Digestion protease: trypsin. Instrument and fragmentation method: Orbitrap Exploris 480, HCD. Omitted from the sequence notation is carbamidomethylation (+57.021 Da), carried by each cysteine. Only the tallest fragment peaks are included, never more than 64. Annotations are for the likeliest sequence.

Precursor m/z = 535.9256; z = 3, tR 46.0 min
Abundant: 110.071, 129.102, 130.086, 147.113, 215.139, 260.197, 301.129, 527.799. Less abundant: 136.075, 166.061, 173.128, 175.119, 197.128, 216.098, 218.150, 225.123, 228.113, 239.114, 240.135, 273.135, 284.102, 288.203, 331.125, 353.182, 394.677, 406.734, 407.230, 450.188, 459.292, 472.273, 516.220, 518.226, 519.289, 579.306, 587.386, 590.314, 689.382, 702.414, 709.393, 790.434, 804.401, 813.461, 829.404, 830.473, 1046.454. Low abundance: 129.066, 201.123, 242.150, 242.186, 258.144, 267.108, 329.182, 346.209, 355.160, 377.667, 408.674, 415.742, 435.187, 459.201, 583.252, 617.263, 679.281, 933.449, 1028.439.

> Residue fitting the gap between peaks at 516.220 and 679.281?
The peaks are 163.061 apart, matching tyrosine (Y) with residue mass 163.063.

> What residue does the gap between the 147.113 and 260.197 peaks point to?
With a residue mass of 113.084, leucine or isoleucine (L/I) matches the gap of 113.084.

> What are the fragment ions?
[(147.113, "y1 +K"), (260.197, "y2 +I"), (590.314, "y6"), (689.382, "y7 +V"), (790.434, "y8 +T"), (301.129, "b2 +YH"), (516.220, "b4 +SQ"), (679.281, "b5 +Y"), (408.674, "b6^2+ +H"), (459.201, "b7^2+ +T"), (129.102, "y1-H2O"), (130.086, "y1-NH3"), (242.186, "y2-H2O"), (450.188, "b7-H2O^2+"), (273.135, "a2"), (216.098, "internal AGS"), (329.182, "internal TVAG"), (331.125, "internal AGSD"), (110.071, "Imm-H"), (136.075, "Imm-Y")]

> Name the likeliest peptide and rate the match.
YHSQYHTVAGSDIK
How sure: firm
Probably co-isolated: ELQDKLQAK/2 at m/z 536.80, with y2 218.150, y3 346.209, y4 459.292, y5 587.386, y6 702.414, y7 830.473